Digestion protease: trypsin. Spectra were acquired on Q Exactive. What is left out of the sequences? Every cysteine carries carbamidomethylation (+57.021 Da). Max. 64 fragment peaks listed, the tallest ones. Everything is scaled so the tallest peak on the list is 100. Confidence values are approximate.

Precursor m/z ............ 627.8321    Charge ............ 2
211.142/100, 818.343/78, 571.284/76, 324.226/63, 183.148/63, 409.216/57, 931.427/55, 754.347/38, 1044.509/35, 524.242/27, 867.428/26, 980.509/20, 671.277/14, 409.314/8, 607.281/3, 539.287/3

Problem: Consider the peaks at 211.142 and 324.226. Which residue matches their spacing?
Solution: For a gap of 113.084, the match is leucine or isoleucine (L/I), with residue mass 113.084.

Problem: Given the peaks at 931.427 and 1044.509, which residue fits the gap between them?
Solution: Spacing 113.082 -> leucine or isoleucine (L/I), residue mass 113.084.

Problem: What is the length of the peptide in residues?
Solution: It contains 10 residues.

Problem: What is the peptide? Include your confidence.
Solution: LPLLFM[Oxidation]N[Deamidated]SFR
Confidence in the match: 99%

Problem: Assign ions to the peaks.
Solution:
409.216 y3
524.242 y4
671.277 y5
818.343 y6
931.427 y7
1044.509 y8
571.284 y9^2
211.142 b2
324.226 b3
607.281 y5-CH4SO
754.347 y6-CH4SO
867.428 y7-CH4SO
980.509 y8-CH4SO
539.287 y9-CH4SO^2
183.148 a2

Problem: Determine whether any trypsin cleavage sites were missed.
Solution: No.

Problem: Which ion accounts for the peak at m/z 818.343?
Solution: m/z 818.343: y6, the last 6 residues (FMNSFR), charge 1+.

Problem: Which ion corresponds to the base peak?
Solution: m/z 211.142 corresponds to b2, i.e. the first 2 residues (LP), charge 1+.

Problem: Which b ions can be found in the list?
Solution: b2 and b3.